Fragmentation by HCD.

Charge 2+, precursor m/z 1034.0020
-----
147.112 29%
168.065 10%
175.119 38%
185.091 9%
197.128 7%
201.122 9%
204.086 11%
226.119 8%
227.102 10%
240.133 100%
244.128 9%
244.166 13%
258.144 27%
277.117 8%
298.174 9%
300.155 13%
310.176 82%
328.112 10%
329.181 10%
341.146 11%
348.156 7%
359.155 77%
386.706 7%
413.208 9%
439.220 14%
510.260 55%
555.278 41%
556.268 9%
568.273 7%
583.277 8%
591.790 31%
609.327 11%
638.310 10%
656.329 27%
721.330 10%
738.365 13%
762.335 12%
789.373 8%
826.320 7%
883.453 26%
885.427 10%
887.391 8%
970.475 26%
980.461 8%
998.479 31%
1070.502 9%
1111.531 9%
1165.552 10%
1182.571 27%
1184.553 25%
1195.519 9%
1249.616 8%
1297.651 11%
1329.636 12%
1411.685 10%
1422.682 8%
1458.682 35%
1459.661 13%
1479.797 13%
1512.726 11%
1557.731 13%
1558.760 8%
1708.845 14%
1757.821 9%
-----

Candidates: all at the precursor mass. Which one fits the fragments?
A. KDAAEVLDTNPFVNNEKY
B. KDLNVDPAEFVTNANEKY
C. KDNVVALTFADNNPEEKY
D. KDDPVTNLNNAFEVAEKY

Select D (KDDPVTNLNNAFEVAEKY). The b and y ion matches total 4 for A, 4 for B, 5 for C and 25 for D.

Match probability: 0.99
Assignments:
| m/z | ion |
|---|---|
| 310.18 | y2 |
| 439.22 | y3 |
| 510.26 | y4 |
| 609.33 | y5 |
| 738.37 | y6 |
| 885.43 | y7 |
| 1070.50 | y9 |
| 1184.55 | y10 |
| 1297.65 | y11 |
| 1411.69 | y12 |
| 1512.73 | y13 |
| 1708.85 | y15 |
| 244.13 | b2 |
| 359.16 | b3 |
| 555.28 | b5 |
| 656.33 | b6 |
| 883.45 | b8 |
| 1111.53 | b10 |
| 556.27 | b10²⁺ |
| 1182.57 | b11 |
| 591.79 | b11²⁺ |
| 1329.64 | b12 |
| 1458.68 | b13 |
| 1557.73 | b14 |
| 1757.82 | b16 |
| 721.33 | y6-NH3 |
| 226.12 | b2-H2O |
| 227.10 | b2-NH3 |
| 341.15 | b3-H2O |
| 638.31 | b6-H2O |
| 980.46 | b9-NH3 |
| 1165.55 | b11-NH3 |
| 583.28 | b11-NH3²⁺ |
| 197.13 | int(PV) |
| 201.12 | int(VT) |
| 240.13 | int(EK-H2O) |
| 258.14 | int(EK) |
| 277.12 | int(FE) |
| 298.17 | int(PVT) |
| 300.16 | int(EVA) |
| 328.11 | int(DDP) |
| 329.18 | int(TNL) |
| 348.16 | int(AFE) |